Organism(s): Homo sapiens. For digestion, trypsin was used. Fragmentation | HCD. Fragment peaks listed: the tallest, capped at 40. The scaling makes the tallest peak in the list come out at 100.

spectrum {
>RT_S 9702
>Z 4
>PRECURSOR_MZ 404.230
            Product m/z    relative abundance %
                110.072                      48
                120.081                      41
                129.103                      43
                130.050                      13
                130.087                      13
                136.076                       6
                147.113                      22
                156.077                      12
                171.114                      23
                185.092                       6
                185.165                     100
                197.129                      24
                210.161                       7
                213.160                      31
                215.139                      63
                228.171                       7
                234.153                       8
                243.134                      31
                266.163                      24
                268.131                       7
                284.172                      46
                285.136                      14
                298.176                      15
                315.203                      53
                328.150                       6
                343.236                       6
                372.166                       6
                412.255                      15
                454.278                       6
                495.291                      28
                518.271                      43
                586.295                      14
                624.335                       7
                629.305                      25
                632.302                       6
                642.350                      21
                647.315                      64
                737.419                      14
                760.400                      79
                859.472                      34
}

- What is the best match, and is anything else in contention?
  KVSPTEIVLESFHK
Match confidence: 99%

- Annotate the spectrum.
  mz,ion
110.072,imm(H)
120.081,imm(F)
129.103,y1-18
130.087,y1-17
147.113,y1
185.092,internal SP
185.165,internal IV-28
210.161,b2-18
213.160,internal IV
215.139,internal EI-28
228.171,b2
243.134,internal EI
266.163,y2-18
284.172,y2
285.136,internal FH
298.176,b3-17
315.203,b3
328.150,internal PTE
372.166,internal SFH
412.255,b4
495.291,b5-18
518.271,y4
624.335,b6-18
629.305,y5-18
642.350,b6
647.315,y5
737.419,b7-18
760.400,y6
859.472,y7

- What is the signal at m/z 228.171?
  Assignment for m/z 228.171: b2, i.e. the first 2 residues (KV), charge 1+.

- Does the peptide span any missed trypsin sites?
  1, namely after K1.

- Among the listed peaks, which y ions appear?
  y1, y2, y4, y5, y6 and y7.